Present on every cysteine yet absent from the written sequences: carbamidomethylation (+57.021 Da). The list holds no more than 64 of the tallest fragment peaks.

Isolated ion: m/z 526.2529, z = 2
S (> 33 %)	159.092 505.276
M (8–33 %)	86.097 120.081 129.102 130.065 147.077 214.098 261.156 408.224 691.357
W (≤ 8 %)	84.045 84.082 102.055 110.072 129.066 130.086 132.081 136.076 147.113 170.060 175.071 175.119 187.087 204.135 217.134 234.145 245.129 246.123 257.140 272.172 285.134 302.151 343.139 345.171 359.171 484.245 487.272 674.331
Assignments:
147.113 → y1
204.135 → y2
261.156 → y3
408.224 → y4
505.276 → y5
691.357 → y6
175.071 → b2
129.102 → y1-H2O
130.086 → y1-NH3
674.331 → y6-NH3
343.139 → b3-H2O
147.077 → a2
217.134 → internal PF-CO
245.129 → internal PF
302.151 → internal PFG
359.171 → internal PFGG
84.082 → imm. K-NH3
120.081 → imm. F
159.092 → imm. W
Match: SSWWPFGGK - 99%
Elemental formula: C52H66N12O12
Monoisotopic mass: 1050.4923 Da
Precursor mass error: -1.0 ppm
Bond coverage: 7 of 8
Measured neutral mass: 1050.491 Da
Residues whose order the peaks leave open: none

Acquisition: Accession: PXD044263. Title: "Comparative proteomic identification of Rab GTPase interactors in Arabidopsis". Species sampled: Arabidopsis thaliana. The sample was digested using trypsin. The spectra were recorded on Q Exactive.